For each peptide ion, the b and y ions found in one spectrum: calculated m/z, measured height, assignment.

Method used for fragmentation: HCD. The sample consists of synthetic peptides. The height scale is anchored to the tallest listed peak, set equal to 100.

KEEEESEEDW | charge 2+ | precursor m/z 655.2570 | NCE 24
205.097,"87" "y1"
258.145,"2" "b2"
320.124,"72" "y2"
387.187,"6" "b3"
449.167,"9" "y3"
495.699,"4" "b8^2"
516.230,"9" "b4"
553.212,"6" "b9^2"
578.209,"4" "y4"
645.273,"24" "b5"
665.241,"7" "y5"
732.305,"12" "b6"
794.284,"2" "y6"
861.347,"26" "b7"
923.326,"2" "y7"
990.390,"46" "b8"
1105.417,"100" "b9"

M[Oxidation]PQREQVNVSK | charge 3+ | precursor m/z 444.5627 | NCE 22
147.113,"6" "y1"
234.145,"10" "y2"
245.095,"6" "b2"
333.213,"6" "y3"
393.682,"13" "b6^2"
443.216,"6" "b7^2"
447.256,"29" "y4"
480.267,"19" "y8^2"
500.237,"10" "b8^2"
544.296,"32" "y9^2"
546.325,"13" "y5"
549.772,"10" "b9^2"
592.823,"100" "y10^2"

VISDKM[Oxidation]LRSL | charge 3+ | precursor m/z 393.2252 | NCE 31
132.102,"19" "y1"
213.160,"12" "b2"
219.134,"5" "y2"
318.181,"18" "y5^2"
375.235,"9" "y3"
382.228,"31" "y6^2"
439.742,"18" "y7^2"
483.258,"100" "y8^2"
488.319,"22" "y4"
539.800,"33" "y9^2"
635.354,"30" "y5"
763.449,"10" "y6"
878.476,"7" "y7"
965.508,"4" "y8"

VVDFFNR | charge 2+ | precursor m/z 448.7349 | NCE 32
175.119,"7" "y1"
199.144,"13" "b2"
289.162,"4" "y2"
314.171,"4" "b3"
436.230,"10" "y3"
583.299,"47" "y4"
698.326,"100" "y5"
797.394,"22" "y6"

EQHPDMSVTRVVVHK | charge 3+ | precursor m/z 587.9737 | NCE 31
147.113,"26" "y1"
258.108,"7" "b2"
284.172,"15" "y2"
383.240,"2" "y3"
395.167,"31" "b3"
578.337,"13" "y10^2"
607.247,"2" "b5"
635.850,"4" "y11^2"
684.377,"100" "y12^2"
690.340,"6" "b12^2"
739.875,"8" "b13^2"
752.906,"24" "y13^2"
808.404,"17" "b14^2"
838.526,"1" "y7"
1155.667,"2" "y10"
1478.742,"2" "b13"

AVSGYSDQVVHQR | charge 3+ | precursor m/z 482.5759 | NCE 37
171.113,"62" "b2"
175.119,"39" "y1"
220.622,"7" "y3^2"
258.145,"4" "b3"
270.156,"3" "y4^2"
303.178,"50" "y2"
315.166,"1" "b4"
319.690,"2" "y5^2"
383.720,"5" "y6^2"
440.236,"100" "y3"
441.233,"26" "y7^2"
484.749,"20" "y8^2"
539.305,"97" "y4"
565.262,"1" "b6"
566.281,"7" "y9^2"
594.791,"5" "y10^2"
638.373,"46" "y5"
766.432,"36" "y6"
881.459,"27" "y7"
968.491,"48" "y8"
1131.554,"3" "y9"

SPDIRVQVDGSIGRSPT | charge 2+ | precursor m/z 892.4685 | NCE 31
185.092,"3" "b2"
217.118,"8" "y2"
300.119,"4" "b3"
304.150,"3" "y3"
460.251,"2" "y4"
517.273,"2" "y5"
534.278,"5" "b10^2"
569.304,"2" "b5"
686.371,"2" "y13^2"
717.389,"1" "y7"
740.897,"9" "b14^2"
742.913,"100" "y14^2"
774.410,"43" "y8"
784.413,"5" "b15^2"
800.426,"14" "y15^2"
889.437,"3" "y9"
988.506,"2" "y10"
1010.527,"24" "b9"
1116.564,"3" "y11"
1154.580,"2" "b11"
1215.633,"2" "y12"

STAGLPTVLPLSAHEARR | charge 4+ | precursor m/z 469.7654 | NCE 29
175.119,"4" "y1"
189.087,"5" "b2"
317.146,"2" "b4"
346.193,"13" "y9^3"
383.888,"2" "y10^3"
413.718,"7" "y7^2"
430.230,"5" "b5"
470.260,"15" "y8^2"
482.944,"11" "y13^3"
518.786,"100" "y9^2"
575.328,"18" "y10^2"
624.862,"12" "y11^2"
628.330,"3" "b7"
675.386,"8" "y12^2"
723.912,"10" "y13^2"
727.398,"4" "b8"

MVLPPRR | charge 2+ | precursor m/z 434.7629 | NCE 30
175.119,"80" "y1"
231.116,"100" "b2"
263.166,"97" "y4^2"
319.708,"66" "y5^2"
331.220,"3" "y2"
344.200,"8" "b3"
428.273,"20" "y3"
441.253,"4" "b4"
525.326,"96" "y4"
638.410,"29" "y5"
694.407,"7" "b6"
737.478,"6" "y6"

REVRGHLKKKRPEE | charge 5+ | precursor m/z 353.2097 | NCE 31
148.060,"25" "y1"
245.805,"17" "b6^3"
271.164,"11" "b4^2"
286.151,"53" "b2"
299.675,"17" "b5^2"
326.198,"19" "b8^3"
368.204,"100" "b6^2"
368.896,"7" "b9^3"
385.219,"6" "b3"
411.595,"4" "b10^3"
424.746,"23" "b7^2"
457.775,"11" "y7^2"
488.794,"38" "b8^2"
598.342,"5" "b5"
658.352,"10" "y5"
786.447,"7" "y6"

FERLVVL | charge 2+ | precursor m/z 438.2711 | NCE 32
132.102,"35" "y1"
231.170,"13" "y2"
273.655,"3" "b4^2"
277.118,"1" "b2"
323.190,"2" "b5^2"
433.219,"19" "b3"
546.303,"30" "b4"
599.424,"6" "y5"
645.372,"100" "b5"
728.466,"5" "y6"
744.440,"31" "b6"

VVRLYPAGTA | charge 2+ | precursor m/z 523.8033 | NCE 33
191.103,"33" "y2"
199.144,"15" "b2"
248.124,"7" "y3"
316.200,"7" "b5^2"
355.245,"14" "b3"
364.726,"19" "b6^2"
400.245,"5" "b7^2"
416.214,"23" "y5"
428.756,"10" "b8^2"
468.329,"12" "b4"
479.279,"7" "b9^2"
579.277,"2" "y6"
631.393,"100" "b5"
728.445,"2" "b6"
799.482,"73" "b7"
848.462,"9" "y8"
856.504,"85" "b8"
947.531,"2" "y9"
957.552,"6" "b9"